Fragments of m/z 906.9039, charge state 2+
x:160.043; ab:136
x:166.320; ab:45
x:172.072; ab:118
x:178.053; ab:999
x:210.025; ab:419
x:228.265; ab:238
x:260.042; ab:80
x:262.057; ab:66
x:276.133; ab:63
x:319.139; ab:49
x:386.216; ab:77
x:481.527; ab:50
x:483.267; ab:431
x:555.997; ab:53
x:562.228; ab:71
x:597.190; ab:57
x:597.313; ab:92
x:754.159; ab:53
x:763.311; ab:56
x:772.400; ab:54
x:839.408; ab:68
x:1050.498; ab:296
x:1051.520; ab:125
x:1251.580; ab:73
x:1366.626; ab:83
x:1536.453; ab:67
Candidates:
  (+57.02)-GGFQDNSPNQNNPPNR	75%
  other	25%
Fragment annotation:
ion	m/z
b2	172.072
b3	319.139
y3	386.216
y4	483.267
b5	562.228
y5	597.313
b7	763.311
y7	839.408
y9	1050.498
y11	1251.580
y12	1366.626

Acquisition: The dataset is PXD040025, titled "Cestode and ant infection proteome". Sample origin: Temnothorax nylanderi. Proteolysis: trypsin. These are HCD spectra acquired on Q Exactive HF.